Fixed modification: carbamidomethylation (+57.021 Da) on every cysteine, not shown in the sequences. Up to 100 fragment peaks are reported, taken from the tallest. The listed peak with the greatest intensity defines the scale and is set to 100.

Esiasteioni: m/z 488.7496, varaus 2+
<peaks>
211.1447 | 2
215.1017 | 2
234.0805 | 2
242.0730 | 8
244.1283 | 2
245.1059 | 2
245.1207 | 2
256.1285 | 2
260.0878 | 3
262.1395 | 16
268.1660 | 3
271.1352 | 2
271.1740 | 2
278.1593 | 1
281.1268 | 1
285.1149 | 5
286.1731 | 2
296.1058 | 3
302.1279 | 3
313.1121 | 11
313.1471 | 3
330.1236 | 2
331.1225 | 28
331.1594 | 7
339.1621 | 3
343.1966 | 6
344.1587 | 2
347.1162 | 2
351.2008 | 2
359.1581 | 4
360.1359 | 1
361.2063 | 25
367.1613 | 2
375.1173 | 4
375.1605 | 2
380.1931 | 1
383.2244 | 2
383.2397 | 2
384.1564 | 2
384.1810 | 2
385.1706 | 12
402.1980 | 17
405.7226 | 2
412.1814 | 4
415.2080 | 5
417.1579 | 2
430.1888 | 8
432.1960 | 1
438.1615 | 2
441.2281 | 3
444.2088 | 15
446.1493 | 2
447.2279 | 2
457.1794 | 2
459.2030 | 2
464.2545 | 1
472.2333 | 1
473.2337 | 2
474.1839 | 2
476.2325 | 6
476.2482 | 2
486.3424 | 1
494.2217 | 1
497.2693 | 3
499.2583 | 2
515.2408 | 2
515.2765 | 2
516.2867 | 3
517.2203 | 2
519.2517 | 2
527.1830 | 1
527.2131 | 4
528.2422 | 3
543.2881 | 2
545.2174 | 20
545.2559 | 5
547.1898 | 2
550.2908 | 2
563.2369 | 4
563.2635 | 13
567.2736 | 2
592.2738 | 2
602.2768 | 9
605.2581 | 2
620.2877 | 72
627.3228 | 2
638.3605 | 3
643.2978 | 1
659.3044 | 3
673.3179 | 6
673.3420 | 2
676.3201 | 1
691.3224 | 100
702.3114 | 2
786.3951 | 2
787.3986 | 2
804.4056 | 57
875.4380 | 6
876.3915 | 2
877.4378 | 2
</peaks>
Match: TALAGSDVDK
Confidence: very high, 99%
Modifications: none
Precursor mass error: -2.7 ppm
Share of listed intensity explained: 59%
Cleavages seen: 8 of 9
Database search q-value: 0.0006
Neutral mass: 975.485 Da
Marked peaks:
- y7, 691.3224
- y6, 620.2877
- y8, 804.4056
- int AGSD, 331.1225
- y3, 361.2063
- y2, 262.1395
- y5, 563.2635
- y6-H2O, 602.2768
- y4, 476.2325
- y9, 875.4380
- y7-H2O, 673.3179
- y3-H2O, 343.1966
- y5-H2O, 545.2559
- int GSD, 260.0878
- b3-H2O, 268.1660
- int DV, 215.1017
- y8-H2O, 786.3951
- int SDVD, 417.1579
- y2-H2O, 244.1283
- b3, 286.1731
- y4-NH3, 459.2030

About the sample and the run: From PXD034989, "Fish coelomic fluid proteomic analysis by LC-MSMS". Proteins were digested with trypsin. Spectra were acquired on timsTOF Pro.